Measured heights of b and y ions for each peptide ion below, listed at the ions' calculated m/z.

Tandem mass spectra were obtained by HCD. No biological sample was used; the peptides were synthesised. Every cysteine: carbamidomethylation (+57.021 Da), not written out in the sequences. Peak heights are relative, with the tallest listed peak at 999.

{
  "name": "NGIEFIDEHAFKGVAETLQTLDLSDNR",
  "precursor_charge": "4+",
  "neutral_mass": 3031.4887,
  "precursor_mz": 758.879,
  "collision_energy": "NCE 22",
  "peak_mz": [172.07, 175.12, 285.16, 289.16, 302.66, 360.17, 404.19, 414.20, 416.71, 467.24, 491.22, 531.26, 561.27, 587.81, 604.30, 620.30, 638.33, 658.00, 674.35, 700.68, 701.34, 719.33, 734.37, 738.37, 772.06, 779.39, 789.38, 810.40, 814.91, 832.42, 848.10, 873.77, 877.11, 879.43, 915.45, 916.79, 929.95, 933.46, 973.49, 986.49, 1050.52, 1061.52, 1101.05, 1215.10, 1273.58],
  "intensity": [110, 18, 351, 127, 32, 16, 174, 62, 86, 137, 513, 172, 21, 24, 312, 49, 14, 84, 33, 268, 217, 999, 356, 16, 22, 25, 13, 129, 19, 249, 17, 30, 23, 38, 21, 51, 120, 310, 22, 169, 136, 86, 101, 97, 17],
  "annotation": ["b2+", "y1+", "b3+", "y2+", "y5++", "y6++", "y3+", "b4+", "y7++", "y8++", "y4+", "y9++", "b5+", "y10++", "y5+", "b17+++", "y11++", "b18+++", "b6+", "b19+++", "b12++", "y6+", "b20+++", "y13++", "b21+++", "b14++", "b7+", "b22+++", "b15++", "y7+", "b23+++", "y23+++", "b24+++", "b16++", "b25+++", "y24+++", "b17++", "y8+", "y26+++", "b18++", "b19++", "y9+", "b20++", "b22++", "b11+"]
}

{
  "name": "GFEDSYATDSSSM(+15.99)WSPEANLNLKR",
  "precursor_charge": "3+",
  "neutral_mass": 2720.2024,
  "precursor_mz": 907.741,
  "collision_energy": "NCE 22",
  "peak_mz": [175.12, 205.10, 334.14, 379.24, 414.76, 416.30, 449.17, 527.80, 530.34, 536.20, 571.32, 643.42, 664.36, 699.26, 737.88, 757.47, 770.30, 781.39, 824.91, 868.43, 871.35, 925.94, 976.46, 986.37, 1011.98, 1054.60, 1093.51, 1137.03, 1141.63, 1194.54, 1259.06, 1327.71, 1667.62],
  "intensity": [37, 376, 140, 17, 19, 10, 171, 216, 20, 159, 109, 13, 54, 174, 19, 11, 117, 56, 81, 189, 54, 326, 717, 24, 999, 123, 455, 327, 33, 432, 275, 16, 15],
  "annotation": ["y1+", "b2+", "b3+", "y6++", "y7++", "y3+", "b4+", "y9++", "y4+", "b5+", "y10++", "y5+", "y11++", "b6+", "y12++", "y6+", "b7+", "y13++", "y14++", "y15++", "b8+", "y16++", "y17++", "b9+", "y18++", "y9+", "y19++", "y20++", "y10+", "y21++", "y22++", "y11+", "b15+"]
}

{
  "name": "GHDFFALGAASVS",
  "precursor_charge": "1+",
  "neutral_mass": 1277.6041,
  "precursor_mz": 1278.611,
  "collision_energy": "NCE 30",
  "peak_mz": [195.09, 310.11, 457.18, 604.25, 604.33, 675.29, 788.37, 845.39, 916.43, 987.47, 1074.50, 1173.57],
  "intensity": [172, 416, 353, 405, 36, 999, 766, 379, 555, 458, 180, 166],
  "annotation": ["b2+", "b3+", "b4+", "b5+", "y7+", "b6+", "b7+", "b8+", "b9+", "b10+", "b11+", "b12+"]
}

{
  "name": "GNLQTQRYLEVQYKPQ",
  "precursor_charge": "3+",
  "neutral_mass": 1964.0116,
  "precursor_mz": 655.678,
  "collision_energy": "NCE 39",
  "peak_mz": [147.08, 172.07, 244.13, 285.16, 372.22, 381.71, 399.71, 535.29, 662.36, 663.35, 762.41, 798.42, 891.46, 961.48, 1004.54, 1074.57, 1203.61],
  "intensity": [157, 652, 999, 194, 202, 22, 17, 71, 44, 49, 78, 76, 55, 49, 22, 27, 82],
  "annotation": ["y1+", "b2+", "y2+", "b3+", "y3+", "y6++", "b7++", "y4+", "y10++", "y5+", "y6+", "b7+", "y7+", "b8+", "y8+", "b9+", "b10+"]
}

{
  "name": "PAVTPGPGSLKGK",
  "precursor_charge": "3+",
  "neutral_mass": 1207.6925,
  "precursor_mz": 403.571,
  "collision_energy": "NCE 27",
  "peak_mz": [147.11, 169.10, 204.13, 223.16, 266.68, 268.17, 332.23, 343.71, 369.21, 372.22, 420.75, 445.31, 466.27, 471.27, 503.29, 520.81, 523.29, 531.80, 532.35, 556.33, 589.37, 677.36, 686.42, 743.44, 764.39, 840.49, 877.48, 941.54],
  "intensity": [63, 378, 132, 14, 35, 234, 120, 999, 516, 87, 711, 86, 16, 270, 18, 45, 471, 23, 207, 58, 659, 14, 352, 259, 9, 211, 11, 21],
  "annotation": ["y1+", "b2+", "y2+", "y4++", "y5++", "b3+", "y3+", "y7++", "b4+", "y8++", "y9++", "y4+", "b5+", "y10++", "b11++", "y11++", "b6+", "b12++", "y5+", "y12++", "y6+", "b8+", "y7+", "y8+", "b9+", "y9+", "b10+", "y10+"]
}

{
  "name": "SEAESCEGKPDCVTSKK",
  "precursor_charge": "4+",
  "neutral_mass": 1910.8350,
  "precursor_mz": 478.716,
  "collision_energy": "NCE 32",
  "peak_mz": [147.11, 217.08, 275.21, 288.12, 362.24, 417.16, 463.29, 467.74, 470.22, 499.23, 560.29, 562.36, 624.82, 704.83, 722.39, 748.35, 812.87, 934.47],
  "intensity": [221, 854, 117, 176, 99, 52, 355, 312, 160, 176, 423, 74, 264, 294, 104, 999, 125, 584],
  "annotation": ["y1+", "b2+", "y2+", "b3+", "y3+", "b4+", "y4+", "y8++", "y12+++", "y13+++", "y10++", "y5+", "y11++", "y12++", "y6+", "y13++", "y14++", "y8+"]
}

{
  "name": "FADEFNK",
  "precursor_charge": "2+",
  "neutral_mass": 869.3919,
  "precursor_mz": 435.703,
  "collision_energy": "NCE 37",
  "peak_mz": [147.11, 219.11, 261.16, 334.14, 408.22, 463.18, 537.27, 652.29, 723.33],
  "intensity": [309, 245, 999, 101, 484, 69, 221, 268, 243],
  "annotation": ["y1+", "b2+", "y2+", "b3+", "y3+", "b4+", "y4+", "y5+", "y6+"]
}

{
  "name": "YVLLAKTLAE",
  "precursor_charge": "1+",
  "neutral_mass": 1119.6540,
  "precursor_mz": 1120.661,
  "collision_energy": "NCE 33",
  "peak_mz": [219.10, 263.14, 332.18, 376.22, 433.23, 489.31, 560.34, 561.32, 632.36, 688.44, 745.45, 789.49, 858.53, 902.57, 973.61],
  "intensity": [44, 785, 14, 999, 19, 295, 211, 263, 135, 75, 65, 401, 46, 104, 63],
  "annotation": ["y2+", "b2+", "y3+", "b3+", "y4+", "b4+", "b5+", "y5+", "y6+", "b6+", "y7+", "b7+", "y8+", "b8+", "b9+"]
}

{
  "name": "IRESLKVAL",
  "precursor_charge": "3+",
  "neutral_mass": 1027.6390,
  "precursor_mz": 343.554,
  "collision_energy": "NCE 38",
  "peak_mz": [132.10, 203.14, 270.19, 399.24, 413.76, 430.30, 449.28, 486.27, 599.35, 727.45],
  "intensity": [999, 192, 391, 226, 159, 99, 79, 967, 598, 676],
  "annotation": ["y1+", "y2+", "b2+", "b3+", "b7++", "y4+", "b8++", "b4+", "b5+", "b6+"]
}